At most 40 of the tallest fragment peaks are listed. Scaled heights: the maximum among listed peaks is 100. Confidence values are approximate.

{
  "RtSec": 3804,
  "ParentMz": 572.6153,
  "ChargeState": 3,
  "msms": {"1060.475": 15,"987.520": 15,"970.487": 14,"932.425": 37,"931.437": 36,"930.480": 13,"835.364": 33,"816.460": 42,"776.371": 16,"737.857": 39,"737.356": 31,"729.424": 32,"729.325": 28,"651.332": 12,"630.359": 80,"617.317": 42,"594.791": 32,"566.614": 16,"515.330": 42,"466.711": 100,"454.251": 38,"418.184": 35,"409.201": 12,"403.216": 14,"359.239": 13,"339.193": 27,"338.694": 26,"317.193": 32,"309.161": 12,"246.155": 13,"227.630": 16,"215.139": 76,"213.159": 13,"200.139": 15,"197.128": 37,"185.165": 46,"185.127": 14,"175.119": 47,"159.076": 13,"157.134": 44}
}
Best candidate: ELGDLKENAEYHAAR (prob. 0.99)
Chemical formula: C73H114N22O26; Theoretical neutral mass: 1714.8275 Da; Matched intensity: 42%; Bond coverage: 12 of 14; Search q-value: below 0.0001; Residues the ladder does not order: E1-L2, G3-D4
Interpreted peaks: y(1) 175.119; a(2) 215.139; y(4) 2+ 227.630; y(2) 246.155; y(5) 2+ 309.161; y(3) 317.193; y(7) 2+ 409.201; y(4) 454.251; prec-H2O 3+ 566.614; y(10) 2+ 594.791; y(5) 617.317; y(11) 2+ 651.332; y(6)-NH3 729.325; y(13) 2+ 737.356; y(13) 2+ iso1 737.857; y(8) 931.437; b(9) 970.487; y(9) 1060.475

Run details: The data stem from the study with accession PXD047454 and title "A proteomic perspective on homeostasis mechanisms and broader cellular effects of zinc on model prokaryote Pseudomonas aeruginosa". The sample was sourced from Pseudomonas aeruginosa PAO1. Conditions of this sample: material: cells; medium: M9 minimal medium; time: 16 h (mid-log phase). The digest was prepared with trypsin. The instrument in this experiment was Q Exactive.